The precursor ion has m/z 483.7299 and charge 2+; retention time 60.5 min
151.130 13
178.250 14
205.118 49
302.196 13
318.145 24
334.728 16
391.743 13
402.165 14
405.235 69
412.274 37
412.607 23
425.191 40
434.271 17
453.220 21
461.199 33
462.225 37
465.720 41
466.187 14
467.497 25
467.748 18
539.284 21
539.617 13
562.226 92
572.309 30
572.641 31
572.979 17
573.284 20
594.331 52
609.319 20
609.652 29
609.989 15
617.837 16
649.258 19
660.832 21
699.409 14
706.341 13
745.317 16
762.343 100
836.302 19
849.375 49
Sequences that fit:
1. NQGDFSLSV: 99%
PTMs: none
Monoisotopic mass: 965.4454 Da
Error: -0.2 ppm
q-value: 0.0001
Organism: Homo sapiens
Measured neutral mass: 965.445 Da
Order taken from the database: N1-F5
Identified fragments: 205.118: y2, 405.235: y4, 562.226: b5, 649.258: b6, 706.341: y7-H2O, 745.317: b7-NH3, 762.343: b7, 849.375: b8

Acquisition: Derived from Homo sapiens. Sample details: material: CD34-enriched hematopoietic progenitor cells from mobilized blood; clinical group: benign (no hematological malignancy); extract: HLA class I peptides (W6/32 immunoaffinity); method: nano-LC-MS/MS, Orbitrap Fusion Lumos, CID, positive. Peptides analyzed as is, no protease digest. For these spectra the fragmentation method was CID.